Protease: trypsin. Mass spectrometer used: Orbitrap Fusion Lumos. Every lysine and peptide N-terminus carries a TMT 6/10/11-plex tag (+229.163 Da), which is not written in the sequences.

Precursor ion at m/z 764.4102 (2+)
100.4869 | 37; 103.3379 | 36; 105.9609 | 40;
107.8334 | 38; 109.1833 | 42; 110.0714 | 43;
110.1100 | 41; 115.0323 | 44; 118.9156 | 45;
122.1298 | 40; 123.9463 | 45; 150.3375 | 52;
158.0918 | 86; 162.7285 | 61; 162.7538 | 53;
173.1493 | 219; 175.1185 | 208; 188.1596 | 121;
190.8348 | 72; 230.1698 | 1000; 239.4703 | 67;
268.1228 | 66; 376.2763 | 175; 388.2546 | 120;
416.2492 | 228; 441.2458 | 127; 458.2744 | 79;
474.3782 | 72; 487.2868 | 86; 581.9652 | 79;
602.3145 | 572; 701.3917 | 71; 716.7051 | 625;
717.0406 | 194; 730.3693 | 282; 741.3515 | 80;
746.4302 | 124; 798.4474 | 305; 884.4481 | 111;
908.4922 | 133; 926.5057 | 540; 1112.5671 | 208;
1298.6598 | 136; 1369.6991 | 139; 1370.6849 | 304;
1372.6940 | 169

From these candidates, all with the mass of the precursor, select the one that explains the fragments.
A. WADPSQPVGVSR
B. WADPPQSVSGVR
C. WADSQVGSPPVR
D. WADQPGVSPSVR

Chosen: D (WADQPGVSPSVR).

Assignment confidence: confident, 99%
Peak annotations:
mz,ion
230.17,tag ion
602.31,b3
926.51,y9
798.45,y8
730.37,b4
416.25,b1
175.12,y1
1112.57,y11
908.49,y9-H2O
441.25,y4-NH3
388.25,a1
884.45,b6
158.09,y1-NH3
487.29,b2
458.27,y4
701.39,y7